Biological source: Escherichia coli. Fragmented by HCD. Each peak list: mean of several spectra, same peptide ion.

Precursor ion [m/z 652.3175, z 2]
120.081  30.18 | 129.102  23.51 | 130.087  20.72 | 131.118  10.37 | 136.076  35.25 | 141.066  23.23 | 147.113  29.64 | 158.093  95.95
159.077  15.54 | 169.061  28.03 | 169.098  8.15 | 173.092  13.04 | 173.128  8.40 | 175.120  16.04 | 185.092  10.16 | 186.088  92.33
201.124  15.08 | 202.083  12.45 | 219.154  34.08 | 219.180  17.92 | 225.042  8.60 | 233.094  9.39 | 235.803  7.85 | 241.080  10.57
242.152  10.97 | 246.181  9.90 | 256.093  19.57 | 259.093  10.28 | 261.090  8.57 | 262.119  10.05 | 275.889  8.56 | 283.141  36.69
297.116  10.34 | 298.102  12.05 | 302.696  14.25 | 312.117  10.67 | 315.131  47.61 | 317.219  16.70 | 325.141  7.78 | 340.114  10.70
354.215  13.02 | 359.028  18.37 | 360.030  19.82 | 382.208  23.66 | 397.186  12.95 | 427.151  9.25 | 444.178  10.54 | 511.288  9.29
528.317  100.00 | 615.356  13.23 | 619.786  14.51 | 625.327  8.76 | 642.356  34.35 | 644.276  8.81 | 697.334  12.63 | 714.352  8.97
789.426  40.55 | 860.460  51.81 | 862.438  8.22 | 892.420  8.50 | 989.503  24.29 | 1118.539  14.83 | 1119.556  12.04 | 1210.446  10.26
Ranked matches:
#1 NAEEAFNPNAVK	99%
Modified residues: none | Formula: C56H86N16O20 | Intensity explained: 65% | Cleavages seen: 9 of 11
Peaks accounted for: [(528.32, "y5"), (158.09, "a2"), (186.09, "b2"), (860.46, "y8"), (315.13, "b3"), (789.43, "y7"), (283.14, "int(PNA)"), (642.36, "y6"), (120.08, "immonium F"), (147.11, "y1"), (169.06, "b2-NH3"), (989.50, "y9"), (382.21, "int(PNAV)"), (129.10, "y1-H2O"), (130.09, "y1-NH3"), (317.22, "y3"), (1118.54, "y10"), (397.19, "int(NPNA)"), (298.10, "b3-NH3"), (1119.56, "y10 iso1"), (241.08, "int(EE-H2O)"), (444.18, "b4"), (297.12, "b3-H2O"), (259.09, "int(EE)"), (262.12, "int(FN)"), (246.18, "y2"), (511.29, "y5-NH3"), (427.15, "b4-NH3"), (644.28, "b6-H2O"), (625.33, "y6-NH3")]